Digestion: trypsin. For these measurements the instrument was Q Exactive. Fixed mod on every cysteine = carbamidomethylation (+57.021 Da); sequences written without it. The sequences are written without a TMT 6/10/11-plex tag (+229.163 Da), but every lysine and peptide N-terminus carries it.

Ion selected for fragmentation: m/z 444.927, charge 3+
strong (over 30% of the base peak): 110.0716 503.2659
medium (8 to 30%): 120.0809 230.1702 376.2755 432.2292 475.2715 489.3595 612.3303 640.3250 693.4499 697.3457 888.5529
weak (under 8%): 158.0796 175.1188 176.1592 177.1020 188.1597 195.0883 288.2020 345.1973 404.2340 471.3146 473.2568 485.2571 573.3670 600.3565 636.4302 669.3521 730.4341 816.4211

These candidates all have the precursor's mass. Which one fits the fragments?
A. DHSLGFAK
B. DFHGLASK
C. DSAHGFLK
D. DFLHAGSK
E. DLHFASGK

The answer is DSAHGFLK, option C. Per candidate, the matched b and y ions number 2 for A, 2 for B, 9 for C, 2 for D and 2 for E.

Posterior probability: 99%
Peak annotations: H immonium at 110.07, F immonium at 120.08, internal HG at 195.09, cleaved tag at 230.17, b1 at 345.20, y1 at 376.28, a2 at 404.23, b2 at 432.23, a3 at 475.27, b3-H2O at 485.26, y2 at 489.36, b3 at 503.27, a4 at 612.33, y3 at 636.43, b4 at 640.33, a5 at 669.35, y4 at 693.45, b5 at 697.35